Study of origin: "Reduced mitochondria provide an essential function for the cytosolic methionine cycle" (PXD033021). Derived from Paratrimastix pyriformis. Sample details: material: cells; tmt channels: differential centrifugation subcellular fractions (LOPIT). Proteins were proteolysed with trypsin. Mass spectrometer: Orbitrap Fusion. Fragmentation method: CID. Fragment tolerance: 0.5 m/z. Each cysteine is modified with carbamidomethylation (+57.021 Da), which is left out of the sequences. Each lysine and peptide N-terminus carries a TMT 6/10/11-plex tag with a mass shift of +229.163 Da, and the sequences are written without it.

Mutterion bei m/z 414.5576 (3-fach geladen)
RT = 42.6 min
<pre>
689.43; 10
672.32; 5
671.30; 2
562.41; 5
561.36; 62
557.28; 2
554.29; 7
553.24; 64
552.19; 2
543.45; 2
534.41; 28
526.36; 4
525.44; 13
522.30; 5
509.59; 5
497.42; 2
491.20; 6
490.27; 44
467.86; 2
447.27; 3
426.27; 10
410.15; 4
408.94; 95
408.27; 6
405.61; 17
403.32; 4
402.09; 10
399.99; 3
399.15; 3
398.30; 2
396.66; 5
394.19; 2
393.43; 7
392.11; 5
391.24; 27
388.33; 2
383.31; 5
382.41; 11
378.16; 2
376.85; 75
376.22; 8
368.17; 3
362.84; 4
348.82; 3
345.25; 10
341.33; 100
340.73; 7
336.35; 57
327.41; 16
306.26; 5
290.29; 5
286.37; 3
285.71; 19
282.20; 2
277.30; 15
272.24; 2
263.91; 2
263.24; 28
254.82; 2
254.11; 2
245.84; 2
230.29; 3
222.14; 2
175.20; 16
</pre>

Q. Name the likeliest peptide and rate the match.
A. WHQAVTDR
Match confidence: very strong
Competing matches: none found

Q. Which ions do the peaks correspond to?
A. 341.33: b3^2 | 408.94: precursor-H2O^3 | 376.85: b4^2 | 553.24: b2 | 561.36: y5 | 336.35: y6-H2O^2 | 490.27: y4 | 534.41: b7^2 | 391.24: y3 | 175.20: y1 | 277.30: b2^2 | 525.44: b7-H2O^2 or a2 | 689.43: y6 | 345.25: y6^2 | 426.27: b5^2 | 554.29: b2 M+1 | 491.20: y4 M+1 | 392.11: y3 M+1 | 562.41: y5 M+1 | 388.33: a1